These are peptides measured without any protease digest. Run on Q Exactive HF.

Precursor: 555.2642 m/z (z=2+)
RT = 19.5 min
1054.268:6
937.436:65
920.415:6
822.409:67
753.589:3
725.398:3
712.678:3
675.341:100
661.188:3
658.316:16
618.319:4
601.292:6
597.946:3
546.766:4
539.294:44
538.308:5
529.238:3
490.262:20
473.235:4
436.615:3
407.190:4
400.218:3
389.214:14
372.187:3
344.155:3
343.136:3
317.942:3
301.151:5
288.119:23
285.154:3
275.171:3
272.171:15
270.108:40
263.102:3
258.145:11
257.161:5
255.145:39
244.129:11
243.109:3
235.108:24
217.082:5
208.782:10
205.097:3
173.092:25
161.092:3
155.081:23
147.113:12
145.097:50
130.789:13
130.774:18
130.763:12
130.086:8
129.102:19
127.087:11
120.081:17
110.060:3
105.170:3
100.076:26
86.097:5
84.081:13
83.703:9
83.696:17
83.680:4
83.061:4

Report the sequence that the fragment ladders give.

The precursor ion (m/z 555.2642, charge 2+) has a neutral mass of 1108.514 Da.

y ladder (C-terminus first), start = water + proton (19.018):
y1 147.113: +128.095 = K
y2 275.171: +128.058 = Q
y3 389.214: +114.043 = N
y4 490.262: +101.048 = T
y5 618.319: +128.057 = Q
y6 675.341: +57.022 = G
y7 822.409: +147.068 = F
y8 937.436: +115.027 = D
From the last y ion up to MH+: 172.09 = a gap that may be A + T (this step gives no order)

Take a proton (1.007) as the start and read the b series from the N-terminus:
b2 173.092: +172.085 = a gap that may be A + T (this step gives no order)
b3 288.119: +115.027 = D

That gives [172.085 Da]DFGQTNQK; these steps do not settle the rest.

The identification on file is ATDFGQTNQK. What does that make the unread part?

AT weighs 172.085, for the gap of 172.085.
Its calculated mass is 1108.515 Da, and the precursor gives 1108.514.

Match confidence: very strong, 99%
Peak annotations:
y6: 675.341
y7: 822.409
y8: 937.436
a2: 145.097
b3-H2O: 270.108
b2: 173.092
internal DF-CO: 235.108
b3: 288.119
b2-H2O: 155.081
y4: 490.262
y1-H2O: 129.102
immonium F: 120.081
y6-NH3: 658.316
y3: 389.214
immonium K-NH3: 84.081
y1: 147.113
y2-NH3: 258.145
y1-NH3: 130.086
y8-NH3: 920.415
y5-NH3: 601.292
y5-NH3^2+: 301.151
y2-H2O: 257.161
internal TD: 217.082
y5: 618.319
y4-NH3: 473.235
y2: 275.171
internal QTN: 344.155
internal FG: 205.097
internal NQ: 243.109
y3-NH3: 372.187
internal DF: 263.102